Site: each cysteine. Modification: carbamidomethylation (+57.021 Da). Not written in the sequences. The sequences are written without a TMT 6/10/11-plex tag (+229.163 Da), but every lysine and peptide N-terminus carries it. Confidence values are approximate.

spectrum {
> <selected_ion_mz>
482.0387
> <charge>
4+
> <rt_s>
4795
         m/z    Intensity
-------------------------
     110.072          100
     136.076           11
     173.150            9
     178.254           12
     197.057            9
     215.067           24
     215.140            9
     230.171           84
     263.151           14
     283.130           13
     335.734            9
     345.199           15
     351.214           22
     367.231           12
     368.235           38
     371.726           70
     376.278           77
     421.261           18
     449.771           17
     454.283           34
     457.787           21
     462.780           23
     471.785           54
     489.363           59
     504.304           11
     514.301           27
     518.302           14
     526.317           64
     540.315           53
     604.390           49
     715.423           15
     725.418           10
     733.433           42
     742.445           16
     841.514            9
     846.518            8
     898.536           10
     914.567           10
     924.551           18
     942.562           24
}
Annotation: y1 = 376.278, y2 = 489.363, y3 = 604.390, y4 = 733.433, y5 = 846.518, b4 = 742.445, b4++ = 371.726, b5 = 841.514, b5++ = 421.261, b6 = 942.562, b6++ = 471.785, b7++ = 540.315, y4-H2O = 715.423, b4-NH3 = 725.418, b6-H2O = 924.551, b6-H2O++ = 462.780, a6 = 914.567, immonium H = 110.072, whole tag = 230.171
Candidate: LRQDVTHLEDLK, near certain
Elemental formula: C79[13C]8H147N21[15N]2O25
Calculated monoisotopic mass: 1924.1148 Da
Taxon: Desulfitobacterium hafniense
Precursor neutral mass: 1924.126 Da
Order not shown by the fragments: L1-D4

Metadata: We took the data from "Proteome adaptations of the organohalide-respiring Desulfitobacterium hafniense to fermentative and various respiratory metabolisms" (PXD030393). Source organism: Desulfitobacterium hafniense DCB-2. Proteins were subjected to digestion with trypsin. These are HCD spectra acquired on Orbitrap Fusion Lumos.